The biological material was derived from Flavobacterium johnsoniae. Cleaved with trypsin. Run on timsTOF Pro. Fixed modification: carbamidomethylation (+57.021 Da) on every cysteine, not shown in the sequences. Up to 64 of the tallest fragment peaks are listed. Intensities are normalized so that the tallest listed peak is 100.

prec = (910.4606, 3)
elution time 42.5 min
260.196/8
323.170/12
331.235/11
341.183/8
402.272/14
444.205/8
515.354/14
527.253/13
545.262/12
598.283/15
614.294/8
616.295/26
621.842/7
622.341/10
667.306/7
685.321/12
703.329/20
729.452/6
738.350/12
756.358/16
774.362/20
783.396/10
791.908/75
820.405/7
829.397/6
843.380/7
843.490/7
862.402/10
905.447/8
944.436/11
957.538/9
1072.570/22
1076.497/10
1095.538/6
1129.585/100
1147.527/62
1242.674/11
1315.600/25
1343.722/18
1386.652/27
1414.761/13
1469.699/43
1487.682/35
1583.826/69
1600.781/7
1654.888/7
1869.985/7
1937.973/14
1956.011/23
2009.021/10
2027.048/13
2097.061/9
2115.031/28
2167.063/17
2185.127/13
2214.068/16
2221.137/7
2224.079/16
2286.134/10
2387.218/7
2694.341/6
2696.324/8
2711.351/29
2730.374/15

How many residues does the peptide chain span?
Peptide length = 29 residues.

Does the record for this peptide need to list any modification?
No reportable modification.

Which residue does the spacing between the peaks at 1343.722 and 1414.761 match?
A difference of 71.039 is observed; it matches alanine (A), residue mass 71.037.

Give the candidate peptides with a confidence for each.
AAAETTASASTNAPAATLGDNNDVLAALK
Posterior probability: 0.99

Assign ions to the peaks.
y2 260.196, y3 331.235, int PAAT 341.183, y4 402.272, b5 444.205, y5 515.354, b6-H2O 527.253, b6 545.262, b7-H2O 598.283, b7 616.295, y12^2 621.842, y12^2+i 622.341, b8-H2O 685.321, b8 703.329, y7 729.452, b9-H2O 756.358, b9 774.362, b10-H2O 843.380, y8 843.490, b11-H2O 944.436, y9 957.538, y10 1072.570, b12 1076.497, y11 1129.585, b13 1147.527, y12 1242.674, b15 1315.600, y13 1343.722, b16 1386.652, y14 1414.761, b17-H2O 1469.699, b17 1487.682, b18 1600.781, y20-H2O 1937.973, y20 1956.011, y21-H2O 2009.021, y21 2027.048, y22-NH3 2097.061, y23 2185.127, y24 2286.134, y25 2387.218

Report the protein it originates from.
30S ribosomal protein S1 (SAMN05444388_11595, A0A1M6TFV7), residues 554 to 582.

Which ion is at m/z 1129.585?
m/z 1129.585 corresponds to y11, i.e. the last 11 residues (GDNNDVLAALK), charge 1+.

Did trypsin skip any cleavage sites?
No missed sites.

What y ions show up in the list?
y2, y3, y4, y5, y7, y8, y9, y10, y11, y12, y13, y14, y20, y21, y23, y24 and y25.